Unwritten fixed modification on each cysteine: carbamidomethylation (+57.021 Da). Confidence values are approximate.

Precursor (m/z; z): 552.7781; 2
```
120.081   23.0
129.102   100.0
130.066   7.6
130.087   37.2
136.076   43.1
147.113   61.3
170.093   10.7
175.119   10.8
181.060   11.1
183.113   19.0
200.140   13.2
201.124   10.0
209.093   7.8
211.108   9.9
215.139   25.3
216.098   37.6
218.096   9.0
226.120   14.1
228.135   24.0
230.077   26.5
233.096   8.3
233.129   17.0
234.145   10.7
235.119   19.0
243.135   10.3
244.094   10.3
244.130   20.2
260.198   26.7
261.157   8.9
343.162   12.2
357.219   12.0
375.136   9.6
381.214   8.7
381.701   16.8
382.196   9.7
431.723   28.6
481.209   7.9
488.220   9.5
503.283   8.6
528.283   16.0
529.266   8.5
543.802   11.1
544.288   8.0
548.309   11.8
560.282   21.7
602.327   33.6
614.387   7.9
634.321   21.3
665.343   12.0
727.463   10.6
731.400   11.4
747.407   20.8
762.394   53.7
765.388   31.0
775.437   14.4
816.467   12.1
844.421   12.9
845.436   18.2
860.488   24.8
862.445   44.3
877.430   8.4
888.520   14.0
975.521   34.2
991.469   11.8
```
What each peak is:
147.11	y_1 +K
234.15	y_2 +S
381.21	y_3 +F
528.28	y_4 +F
665.34	y_5 +H
762.39	y_6 +P
381.70	y_6++
877.43	y_7 +D
991.47	y_8 +N
228.14	b_2 +LN
343.16	b_3 +D
129.10	y_1-H2O
130.09	y_1-NH3
211.11	b_2-NH3
200.14	a_2
120.08	immonium F
Top hit: LNDPHFFSK
Estimated probability: 99%
PTMs: none
Chemical formula: C52H73N13O14
Precursor mass error: +1.5 ppm
Intensity explained: 34%
Cleavages seen: 8 of 8
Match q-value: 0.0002
Observed mass: 1103.542 Da
Order taken from the database: none

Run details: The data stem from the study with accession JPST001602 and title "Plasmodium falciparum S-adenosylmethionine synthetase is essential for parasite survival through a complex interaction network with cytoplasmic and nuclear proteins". The sample: organism: Plasmodium falciparum; strain: NF54; extract: streptavidin pull-down of biotinylated proteins; method: nanoLC-MS/MS Orbitrap Exploris 480 DDA positive mode. Enzyme used for proteolysis: trypsin. Fragmentation: HCD.